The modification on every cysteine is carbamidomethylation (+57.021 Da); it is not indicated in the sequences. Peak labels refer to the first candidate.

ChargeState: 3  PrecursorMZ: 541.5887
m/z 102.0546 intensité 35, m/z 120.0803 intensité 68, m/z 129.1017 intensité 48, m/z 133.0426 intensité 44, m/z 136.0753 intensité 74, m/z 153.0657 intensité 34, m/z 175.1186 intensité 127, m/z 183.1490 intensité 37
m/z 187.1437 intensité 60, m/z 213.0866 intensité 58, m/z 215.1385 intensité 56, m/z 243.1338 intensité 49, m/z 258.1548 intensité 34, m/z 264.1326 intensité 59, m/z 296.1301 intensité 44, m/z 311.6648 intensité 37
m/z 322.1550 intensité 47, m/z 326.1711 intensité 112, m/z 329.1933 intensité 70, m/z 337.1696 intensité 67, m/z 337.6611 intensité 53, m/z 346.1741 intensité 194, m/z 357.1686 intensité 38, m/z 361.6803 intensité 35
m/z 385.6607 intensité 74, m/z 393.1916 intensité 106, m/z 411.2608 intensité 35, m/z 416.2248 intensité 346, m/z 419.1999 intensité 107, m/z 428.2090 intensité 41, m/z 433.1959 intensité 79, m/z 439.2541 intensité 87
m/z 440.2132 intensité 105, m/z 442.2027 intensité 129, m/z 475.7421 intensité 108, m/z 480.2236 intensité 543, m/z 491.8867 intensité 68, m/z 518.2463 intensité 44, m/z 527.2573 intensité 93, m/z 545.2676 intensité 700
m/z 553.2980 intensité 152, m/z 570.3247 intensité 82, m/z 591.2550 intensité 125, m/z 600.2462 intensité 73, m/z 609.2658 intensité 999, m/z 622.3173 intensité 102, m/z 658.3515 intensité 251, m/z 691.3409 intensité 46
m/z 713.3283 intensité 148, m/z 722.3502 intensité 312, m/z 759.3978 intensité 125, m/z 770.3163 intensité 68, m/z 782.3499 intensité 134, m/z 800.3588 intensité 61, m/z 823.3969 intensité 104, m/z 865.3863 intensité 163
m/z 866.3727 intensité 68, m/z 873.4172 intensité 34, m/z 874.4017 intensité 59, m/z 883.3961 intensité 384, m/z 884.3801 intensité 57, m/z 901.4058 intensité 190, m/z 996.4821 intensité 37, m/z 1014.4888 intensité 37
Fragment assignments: 609.2658 y5, 545.2676 y5-64, 480.2236 y4, 883.3961 b8-18, 416.2248 y4-64, 722.3502 y6, 658.3515 y6-64, 901.4058 b8, 553.2980 b5, 713.3283 b6, 782.3499 b7-18, 175.1186 y1, 759.3978 y7-64, 591.2550 y5-18, 326.1711 b3, 393.1916 y3, 440.2132 int. PDLN, 823.3969 y7, 439.2541 b4, 600.2462 int. PDLNC, 329.1933 y3-64, 800.3588 b7, 187.1437 int. TI-28, 213.0866 int. PD, 884.3801 b8-17, 215.1385 int. TI, 243.1338 int. IE, 322.1550 y2, 296.1301 y5-18(2+), 133.0426 C(cam) immonium, 996.4821 b9-18, 1014.4888 b9, 183.1490 a2, 411.2608 a4, 361.6803 y6(2+), 102.0546 E immonium, 258.1548 y2-64, 873.4172 a8, 153.0657 y2-17(2+)
Peptide candidates:
1. LPDLNCSTIESAM[Oxidation]R (confidence 0.95)
Molecular formula: C65H111N19O25S2
Theoretical neutral mass: 1621.7440 Da
Mass error: +0.2 ppm
Share of listed intensity explained: 75%
Bonds covered: 11 of 13
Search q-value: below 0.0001
From protein: Large ribosomal subunit protein uL11c (KIW84_053169, A0A9D5AIF5)

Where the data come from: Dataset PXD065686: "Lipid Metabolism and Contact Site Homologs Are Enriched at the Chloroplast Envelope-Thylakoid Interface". The sample comes from Lathyrus oleraceus. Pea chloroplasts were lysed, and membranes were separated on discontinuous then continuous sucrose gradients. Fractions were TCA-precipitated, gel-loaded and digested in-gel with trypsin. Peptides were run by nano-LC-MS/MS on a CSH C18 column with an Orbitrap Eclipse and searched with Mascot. Digestion: trypsin. MS/MS acquired on Orbitrap Eclipse.